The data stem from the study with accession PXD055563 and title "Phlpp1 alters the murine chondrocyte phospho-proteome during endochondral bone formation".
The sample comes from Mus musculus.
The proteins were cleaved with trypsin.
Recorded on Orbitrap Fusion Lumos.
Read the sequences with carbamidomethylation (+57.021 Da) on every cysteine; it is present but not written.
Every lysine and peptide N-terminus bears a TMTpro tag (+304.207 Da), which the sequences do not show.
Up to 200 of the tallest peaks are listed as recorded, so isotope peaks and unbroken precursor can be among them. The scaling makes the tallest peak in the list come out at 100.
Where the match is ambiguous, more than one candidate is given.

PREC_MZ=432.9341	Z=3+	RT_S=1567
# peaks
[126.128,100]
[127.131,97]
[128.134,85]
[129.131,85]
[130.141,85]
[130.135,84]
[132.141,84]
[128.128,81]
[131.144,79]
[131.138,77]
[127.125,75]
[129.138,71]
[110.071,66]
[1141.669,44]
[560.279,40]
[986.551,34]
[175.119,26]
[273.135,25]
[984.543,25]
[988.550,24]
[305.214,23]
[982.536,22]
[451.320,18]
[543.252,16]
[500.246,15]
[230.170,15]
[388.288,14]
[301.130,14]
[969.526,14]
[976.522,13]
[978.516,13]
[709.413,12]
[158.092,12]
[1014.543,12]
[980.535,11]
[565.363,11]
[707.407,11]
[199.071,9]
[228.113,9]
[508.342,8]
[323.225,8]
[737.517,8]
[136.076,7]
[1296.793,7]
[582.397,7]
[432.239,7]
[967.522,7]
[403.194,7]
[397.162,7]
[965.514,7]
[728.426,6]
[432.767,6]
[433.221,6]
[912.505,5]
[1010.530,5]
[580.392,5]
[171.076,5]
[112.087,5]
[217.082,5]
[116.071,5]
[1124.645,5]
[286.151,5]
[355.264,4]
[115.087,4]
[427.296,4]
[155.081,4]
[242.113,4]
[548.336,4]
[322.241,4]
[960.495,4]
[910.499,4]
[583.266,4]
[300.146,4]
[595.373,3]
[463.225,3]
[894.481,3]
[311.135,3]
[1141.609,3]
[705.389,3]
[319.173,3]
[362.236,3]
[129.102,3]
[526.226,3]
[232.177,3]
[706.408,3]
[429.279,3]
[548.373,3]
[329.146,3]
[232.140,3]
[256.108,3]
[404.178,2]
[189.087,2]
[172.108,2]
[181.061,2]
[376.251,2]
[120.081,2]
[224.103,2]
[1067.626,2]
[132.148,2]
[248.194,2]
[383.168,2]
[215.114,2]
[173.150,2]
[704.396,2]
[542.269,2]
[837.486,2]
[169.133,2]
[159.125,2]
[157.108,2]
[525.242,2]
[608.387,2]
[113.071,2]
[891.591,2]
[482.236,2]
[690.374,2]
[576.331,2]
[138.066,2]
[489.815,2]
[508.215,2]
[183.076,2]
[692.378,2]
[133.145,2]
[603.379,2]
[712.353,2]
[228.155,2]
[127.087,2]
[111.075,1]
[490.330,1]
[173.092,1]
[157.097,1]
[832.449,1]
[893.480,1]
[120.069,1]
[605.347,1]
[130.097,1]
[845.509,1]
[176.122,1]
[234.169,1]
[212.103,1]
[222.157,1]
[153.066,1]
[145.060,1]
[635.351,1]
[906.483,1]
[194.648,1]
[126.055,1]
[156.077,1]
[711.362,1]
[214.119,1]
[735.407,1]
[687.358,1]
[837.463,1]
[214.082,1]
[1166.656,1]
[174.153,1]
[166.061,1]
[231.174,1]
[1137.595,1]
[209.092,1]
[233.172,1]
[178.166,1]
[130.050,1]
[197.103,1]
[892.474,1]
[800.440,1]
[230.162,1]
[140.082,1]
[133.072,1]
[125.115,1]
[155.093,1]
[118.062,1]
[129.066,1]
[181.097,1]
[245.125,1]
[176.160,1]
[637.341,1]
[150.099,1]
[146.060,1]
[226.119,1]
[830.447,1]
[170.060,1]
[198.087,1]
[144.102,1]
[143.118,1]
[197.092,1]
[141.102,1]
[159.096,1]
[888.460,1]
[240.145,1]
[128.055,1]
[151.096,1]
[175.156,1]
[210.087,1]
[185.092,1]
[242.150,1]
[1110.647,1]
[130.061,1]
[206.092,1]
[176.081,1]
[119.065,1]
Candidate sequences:
- KPGSSGR: good, 90%
Molecular formula: C43[13C]14H99N13[15N]4O16
Calculated mass: 1295.7807 Da
Bond coverage: 6 of 6
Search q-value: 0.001
Protein: Dr1-associated corepressor (Drap1, Q9D6N5)
Residues the ladder does not order: none
Assigned peaks: 126.128 is tag reporter, 127.131 is tag reporter, 128.134 is tag reporter, 129.131 is tag reporter, 130.141 is tag reporter, 130.135 is tag reporter, 132.141 is tag reporter, 128.128 is tag reporter, 131.144 is tag reporter, 131.138 is tag reporter, 127.125 is tag reporter, 129.138 is tag reporter, 560.279 is y6, 175.119 is y1, 305.214 is tag ion, 543.252 is y6-NH3, 158.092 is y1-NH3, 737.517 is b1, 1296.793 is precursor, 112.087 is imm. R-NH3, 155.081 is y5+++, 463.225 is y5, 319.173 is y3, 232.140 is y2, 132.148 is tag reporter, 215.114 is y2-NH3, 542.269 is y6-H2O, 157.108 is y1-H2O, 891.591 is b3, 489.815 is b4++, 133.145 is tag reporter, 176.122 is y1 isotope, 159.096 is y1-NH3 isotope